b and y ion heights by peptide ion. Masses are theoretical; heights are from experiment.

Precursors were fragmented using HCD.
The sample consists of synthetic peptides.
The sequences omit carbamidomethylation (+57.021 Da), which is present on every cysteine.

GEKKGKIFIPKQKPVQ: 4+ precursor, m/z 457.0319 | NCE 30
147.076 98 y1
187.071 21 b2
246.145 5 y2
300.179 4 y5^2
314.692 18 b6^2
343.198 32 y3
364.227 12 y6^2
371.235 19 b7^2
409.592 5 b11^3
412.753 42 y7^2
443.261 7 b4
444.769 37 b8^2
452.278 4 b12^3
461.622 2 y12^3
469.295 9 y8^2
471.293 19 y4
494.977 11 b13^3
500.283 5 b5
501.311 100 b9^2
504.320 5 y13^3
527.328 7 b14^3
542.829 11 y9^2
547.019 19 y14^3
549.837 11 b10^2
560.350 25 b15^3
599.351 42 y5
628.378 7 b6
691.930 5 y12^2
727.446 9 y6
741.462 11 b7
824.499 19 y7
888.530 7 b8
1001.614 11 b9

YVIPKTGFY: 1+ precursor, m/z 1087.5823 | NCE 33
263.139 18 b2
329.150 6 y2
376.223 2 b3
473.276 1 b4
487.219 6 y4
615.314 10 y5
702.419 7 b6
712.366 100 y6
759.440 3 b7
825.451 10 y7
906.508 3 b8

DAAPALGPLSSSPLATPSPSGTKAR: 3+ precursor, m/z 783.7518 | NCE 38
175.119 12 y1
187.071 51 b2
246.156 4 y2
258.108 14 b3
310.180 4 y6^2
355.161 8 b4
358.706 25 y7^2
374.251 4 y3
402.222 6 y8^2
426.198 7 b5
450.749 6 y9^2
475.299 2 y4
501.272 4 y10^2
532.320 8 y5
539.282 4 b6
596.304 1 b7
619.352 13 y6
641.859 3 y13^2
716.405 40 y7
803.437 18 y8
877.476 1 y18^2
900.490 100 y9
1001.537 22 y10
1046.573 1 y22^2
1072.575 18 y11
1185.659 4 y12
1282.711 28 y13
1369.743 6 y14
1456.775 7 y15
1543.807 5 y16
1656.891 2 y17

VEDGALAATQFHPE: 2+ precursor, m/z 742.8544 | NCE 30
148.060 21 y1
229.118 44 b2
245.113 28 y2
344.145 14 b3
382.172 25 y3
401.167 8 b4
472.204 22 b5
529.241 12 y4
585.288 32 b6
656.325 41 b7
657.299 16 y5
758.347 45 y6
829.384 63 y7
900.421 100 y8
1013.505 61 y9
1084.542 10 y10
1141.564 15 y11
1256.591 27 y12

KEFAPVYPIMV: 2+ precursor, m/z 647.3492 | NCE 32
118.086 7 y1
249.127 48 y2
258.145 4 b2
287.155 2 b5^2
362.211 2 y3
405.213 2 b3
418.221 6 b7^2
459.264 13 y4
466.747 5 b8^2
476.250 13 b4
573.303 3 b5
622.327 4 y5
672.372 41 b6
835.435 100 b7
932.488 6 b8
1045.572 44 b9
1176.612 5 b10

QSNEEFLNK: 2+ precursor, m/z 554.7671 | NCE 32
147.113 87 y1
216.098 15 b2
261.156 100 y2
374.240 42 y3
390.200 3 y6^2
521.308 56 y4
650.351 36 y5
779.393 19 y6
893.436 37 y7
962.421 16 b8
980.468 24 y8

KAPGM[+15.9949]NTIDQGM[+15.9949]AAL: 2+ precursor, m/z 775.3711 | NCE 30
132.102 10 y1
200.139 42 b2
203.139 20 y2
274.176 15 y3
354.214 2 b4
358.673 3 b7^2
421.212 5 y4
472.729 4 b9^2
478.233 6 y5
501.249 6 b5
536.758 10 b10^2
565.269 100 b11^2
606.292 4 y6
615.292 7 b6
638.787 90 b12^2
674.305 48 b13^2
709.824 17 b14^2
716.340 10 b7
721.319 6 y7
829.424 44 b8
944.451 37 b9
1072.509 27 b10
1129.531 31 b11
1276.566 9 b12
1350.603 12 y13

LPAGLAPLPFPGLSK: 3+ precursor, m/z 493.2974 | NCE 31
211.144 4 b2
251.155 14 y5^2
339.203 10 b4
373.216 15 y7^2
404.250 8 y4
452.287 9 b5
501.303 72 y5
523.324 100 b6
620.377 12 b7
648.372 10 y6
733.461 24 b8
745.424 50 y7

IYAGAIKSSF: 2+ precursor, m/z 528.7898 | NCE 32
166.086 10 y1
253.118 4 y2
277.155 72 b2
340.150 2 y3
348.192 8 b3
405.213 2 b4
468.245 63 y4
472.248 2 y9^2
476.250 10 b5
581.329 25 y5
652.366 8 y6
709.388 48 y7
780.425 100 y8
804.461 1 b8
891.493 1 b9
943.488 29 y9

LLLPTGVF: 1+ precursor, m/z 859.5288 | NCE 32
166.086 5 y1
227.175 29 b2
265.155 4 y2
322.176 3 y3
340.259 4 b3
423.224 4 y4
437.312 1 b4
520.277 100 y5
595.381 4 b6
633.361 19 y6
694.450 5 b7

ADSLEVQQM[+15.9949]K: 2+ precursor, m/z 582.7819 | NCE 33
147.113 15 y1
187.071 60 b2
274.103 77 b3
294.148 35 y2
325.171 2 y5^2
387.187 7 b4
389.692 2 y6^2
422.207 22 y3
446.234 5 y7^2
489.750 3 y8^2
516.230 13 b5
550.265 46 y4
615.298 4 b6
649.334 86 y5
743.357 3 b7
778.376 100 y6
891.460 18 y7
978.492 17 y8
1093.519 2 y9

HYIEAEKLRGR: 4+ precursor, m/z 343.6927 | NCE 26
175.119 3 y1
232.140 2 y2
251.166 7 y4^2
277.172 18 y7^3
301.130 32 b2
315.214 39 y5^2
357.880 2 y9^3
379.735 58 y6^2
412.235 3 y10^3
414.214 43 b3
415.254 100 y7^2
479.775 38 y8^2
501.326 1 y4
536.317 7 y9^2
543.256 21 b4
614.293 4 b5